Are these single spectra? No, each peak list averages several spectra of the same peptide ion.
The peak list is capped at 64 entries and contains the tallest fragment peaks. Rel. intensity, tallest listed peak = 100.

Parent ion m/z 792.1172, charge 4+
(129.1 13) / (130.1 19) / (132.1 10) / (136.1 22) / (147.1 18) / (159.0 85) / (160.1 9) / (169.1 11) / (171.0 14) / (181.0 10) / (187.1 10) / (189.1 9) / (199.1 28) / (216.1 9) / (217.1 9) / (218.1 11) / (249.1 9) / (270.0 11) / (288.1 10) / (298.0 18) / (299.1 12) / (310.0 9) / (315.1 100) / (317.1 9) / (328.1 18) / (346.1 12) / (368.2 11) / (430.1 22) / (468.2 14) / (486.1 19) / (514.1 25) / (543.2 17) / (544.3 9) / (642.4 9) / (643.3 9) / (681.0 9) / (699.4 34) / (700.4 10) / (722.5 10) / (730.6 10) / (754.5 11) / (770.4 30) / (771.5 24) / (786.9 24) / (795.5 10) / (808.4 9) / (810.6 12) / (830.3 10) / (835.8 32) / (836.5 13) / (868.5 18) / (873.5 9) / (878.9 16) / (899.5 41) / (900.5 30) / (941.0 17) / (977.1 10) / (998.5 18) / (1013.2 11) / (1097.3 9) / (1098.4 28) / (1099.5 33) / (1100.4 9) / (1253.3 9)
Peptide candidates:
- ESEWEFGYNAM(+15.99)ADKHENLVEAGVIDPAK [firm, 99%]
Modifications: oxidation on M11
Elemental formula: C139H205N35O48S
Monoisotopic mass: 3164.4397 Da
Share of listed intensity explained: 56%
Stretches of unproven order: E1-S2, W4-E5, G7-A10, M11-D13, K14-L18
Peak labels: 315.1 is y3, 159.0 is imm. W, 899.5 is y9, 699.4 is y7, 835.8 is y23^3, 770.4 is y8, 900.5 is y9 M+1, 199.1 is b2-H2O, 514.1 is b4-H2O, 430.1 is y4, 136.1 is imm. Y, 328.1 is b3-H2O, 998.5 is y10, 147.1 is y1, 543.2 is y5, 941.0 is y25^3, 346.1 is b3, 810.6 is y15^2, 218.1 is y2, 977.1 is y18^2, 700.4 is y7 M+1, 217.1 is b2, 1253.3 is y23^2, 808.4 is b6, 189.1 is a2, 642.4 is y6

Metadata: The biological source of the sample is Zea mays. Fragmented using HCD. Low-resolution MS/MS; allow 0.5 m/z on fragment masses.